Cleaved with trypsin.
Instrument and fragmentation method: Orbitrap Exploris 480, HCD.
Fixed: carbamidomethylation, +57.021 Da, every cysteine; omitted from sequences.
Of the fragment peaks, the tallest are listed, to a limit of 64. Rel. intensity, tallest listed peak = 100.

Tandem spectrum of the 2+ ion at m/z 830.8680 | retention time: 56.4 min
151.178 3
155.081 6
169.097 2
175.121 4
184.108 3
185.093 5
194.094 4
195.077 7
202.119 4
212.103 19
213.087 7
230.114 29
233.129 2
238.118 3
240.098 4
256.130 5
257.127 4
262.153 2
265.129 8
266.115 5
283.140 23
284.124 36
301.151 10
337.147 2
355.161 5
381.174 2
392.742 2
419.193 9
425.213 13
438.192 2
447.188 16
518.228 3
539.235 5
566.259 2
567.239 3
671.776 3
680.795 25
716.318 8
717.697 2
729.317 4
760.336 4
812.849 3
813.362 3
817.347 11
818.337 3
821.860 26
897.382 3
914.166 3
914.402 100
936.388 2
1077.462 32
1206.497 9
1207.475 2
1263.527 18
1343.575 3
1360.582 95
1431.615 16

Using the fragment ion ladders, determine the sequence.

With m/z 830.8680 and charge 2+, the precursor has a neutral mass of 1659.721 Da.

y ladder as read from the C-terminus, with water plus a proton (19.018) as the base:
y1 175.121: +156.103 = R
y2 262.153: +87.032 = S
y3 425.213: +163.060 = Y
y? 760.336: +335.123 = a stretch that the mass alone does not identify
y? 817.347: +57.011 = G
y? 914.402: +97.055 = P
y? 1077.462: +163.060 = Y
y? 1206.497: +129.035 = E
y? 1263.527: +57.030 = G
y? 1360.582: +97.055 = P
y? 1431.615: +71.033 = A
Gap from the last y ion to MH+: 229.11 = a gap that fits Q + T (order open)

The b series is read from the N-terminus and starts from a proton (1.007):
b2 230.114: +229.107 = a gap that fits Q + T (order open)
b3 301.151: +71.037 = A

Combined: [gap 229.107]APGEYPG[gap 335.123]YSR. These steps give only the mass of each gap.

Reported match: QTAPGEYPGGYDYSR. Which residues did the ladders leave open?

QT accounts for the 229.107 gap (calc. 229.106).
GYD accounts for the 335.123 gap (calc. 335.112).
Calculated mass 1659.717 Da; observed 1659.721 Da.

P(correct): 99%
Peak annotations: 914.402 = y8, 1360.582 = y12, 284.124 = b3-NH3, 1077.462 = y9, 230.114 = b2, 821.860 = precursor-H2O^2+, 680.795 = y12^2+, 283.140 = b3-H2O, 212.103 = b2-H2O, 1263.527 = y11, 447.188 = internal-PGEY, 1431.615 = y13, 425.213 = y3, 817.347 = y7, 301.151 = b3, 1206.497 = y10, 716.318 = y13^2+, 213.087 = b2-NH3, 155.081 = internal-PG, 539.235 = y9^2+, 355.161 = internal-APGE, 729.317 = b7-H2O, 202.119 = a2, 175.121 = y1, 760.336 = y6, 567.239 = b6-NH3, 897.382 = y8-NH3, 566.259 = b6-H2O, 381.174 = b4-NH3, 262.153 = y2, 169.097 = internal-AP